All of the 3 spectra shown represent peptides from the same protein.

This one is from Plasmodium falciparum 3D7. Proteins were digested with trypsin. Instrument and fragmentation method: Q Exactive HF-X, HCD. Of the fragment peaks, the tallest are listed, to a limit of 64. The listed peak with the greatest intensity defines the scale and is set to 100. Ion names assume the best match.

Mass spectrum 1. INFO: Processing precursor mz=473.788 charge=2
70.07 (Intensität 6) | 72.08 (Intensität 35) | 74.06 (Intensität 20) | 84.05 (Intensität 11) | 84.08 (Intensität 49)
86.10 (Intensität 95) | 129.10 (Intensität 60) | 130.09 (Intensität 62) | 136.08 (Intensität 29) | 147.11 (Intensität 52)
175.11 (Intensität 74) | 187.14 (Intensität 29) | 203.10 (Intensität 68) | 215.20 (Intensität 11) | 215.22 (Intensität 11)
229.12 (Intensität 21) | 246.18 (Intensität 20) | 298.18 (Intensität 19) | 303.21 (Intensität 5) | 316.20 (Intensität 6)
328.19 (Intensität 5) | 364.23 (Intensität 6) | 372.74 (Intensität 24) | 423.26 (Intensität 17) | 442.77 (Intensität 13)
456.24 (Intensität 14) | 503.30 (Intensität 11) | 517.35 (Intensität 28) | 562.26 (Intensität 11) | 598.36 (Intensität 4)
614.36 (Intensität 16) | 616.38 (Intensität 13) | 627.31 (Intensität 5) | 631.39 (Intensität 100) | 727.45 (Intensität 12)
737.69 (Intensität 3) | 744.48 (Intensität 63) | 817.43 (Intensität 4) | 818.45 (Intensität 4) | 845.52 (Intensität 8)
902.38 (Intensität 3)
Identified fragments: 74.06 is a(1), 84.08 is K-NH3 immonium, 86.10 is L/I immonium, 129.10 is y(1)-H2O, 130.09 is y(1)-NH3, 147.11 is y(1), 175.11 is a(2), 203.10 is b(2), 298.18 is b(3)-H2O, 303.21 is y(2), 316.20 is y(5) 2+, 364.23 is y(6)-NH3 2+, 372.74 is y(6) 2+, 423.26 is y(7) 2+, 517.35 is y(4), 614.36 is y(5)-NH3, 631.39 is y(5), 727.45 is y(6)-NH3, 744.48 is y(6), 845.52 is y(7)
Call: TTINTIRK
P(correct): 99%

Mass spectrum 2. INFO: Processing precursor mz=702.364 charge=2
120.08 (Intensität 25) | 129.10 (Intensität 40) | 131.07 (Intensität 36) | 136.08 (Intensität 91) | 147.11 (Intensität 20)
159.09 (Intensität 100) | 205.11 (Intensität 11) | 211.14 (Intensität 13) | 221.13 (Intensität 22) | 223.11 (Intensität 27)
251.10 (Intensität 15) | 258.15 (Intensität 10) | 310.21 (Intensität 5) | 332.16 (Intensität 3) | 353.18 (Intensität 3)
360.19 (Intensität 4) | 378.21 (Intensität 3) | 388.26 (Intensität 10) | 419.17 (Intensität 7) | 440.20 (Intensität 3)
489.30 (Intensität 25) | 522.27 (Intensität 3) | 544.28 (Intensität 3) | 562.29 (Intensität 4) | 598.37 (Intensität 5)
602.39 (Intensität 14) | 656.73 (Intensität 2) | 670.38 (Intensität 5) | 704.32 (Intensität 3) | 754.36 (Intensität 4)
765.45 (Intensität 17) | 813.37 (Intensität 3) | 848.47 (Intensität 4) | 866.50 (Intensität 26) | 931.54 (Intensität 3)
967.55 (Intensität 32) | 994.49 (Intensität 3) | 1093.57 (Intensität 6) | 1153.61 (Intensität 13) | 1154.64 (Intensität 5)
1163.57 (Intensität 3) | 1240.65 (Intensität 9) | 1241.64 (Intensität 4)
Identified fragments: 129.10 is y(1)-H2O, 136.08 is Y immonium, 147.11 is y(1), 159.09 is W immonium, 223.11 is a(2), 251.10 is b(2), 258.15 is y(2)-NH3, 360.19 is int. TYL-H2O, 378.21 is int. TYL, 388.26 is y(3), 419.17 is b(3)-H2O, 489.30 is y(4), 602.39 is y(5), 765.45 is y(6), 866.50 is y(7), 967.55 is y(8), 1240.65 is y(10)
Call: YSWTTYLTLQK
P(correct): 99%

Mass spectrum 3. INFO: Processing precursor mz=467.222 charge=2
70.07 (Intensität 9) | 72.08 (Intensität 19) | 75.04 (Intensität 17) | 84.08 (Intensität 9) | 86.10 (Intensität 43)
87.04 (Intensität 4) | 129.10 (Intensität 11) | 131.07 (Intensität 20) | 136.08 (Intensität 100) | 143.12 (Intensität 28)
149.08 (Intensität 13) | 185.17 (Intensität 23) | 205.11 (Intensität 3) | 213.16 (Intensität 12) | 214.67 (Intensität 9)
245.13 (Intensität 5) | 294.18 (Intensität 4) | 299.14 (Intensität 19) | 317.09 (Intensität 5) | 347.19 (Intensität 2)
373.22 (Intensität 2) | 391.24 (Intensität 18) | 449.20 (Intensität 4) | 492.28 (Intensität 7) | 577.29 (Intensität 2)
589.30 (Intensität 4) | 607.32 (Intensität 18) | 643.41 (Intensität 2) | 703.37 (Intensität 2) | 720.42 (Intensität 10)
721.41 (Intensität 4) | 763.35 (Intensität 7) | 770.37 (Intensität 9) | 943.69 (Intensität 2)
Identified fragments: 70.07 is P immonium, 84.08 is K-NH3 immonium, 129.10 is y(1)-H2O, 136.08 is Y immonium, 245.13 is int. PF, 294.18 is y(2), 299.14 is a(2), 391.24 is y(3), 492.28 is y(4), 589.30 is y(5)-H2O, 607.32 is y(5), 770.37 is y(6)
Call: YYDTPFK
P(correct): 99%

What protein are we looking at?
Rhoptry neck protein 3 (PF3D7_1252100, Q8I4R5).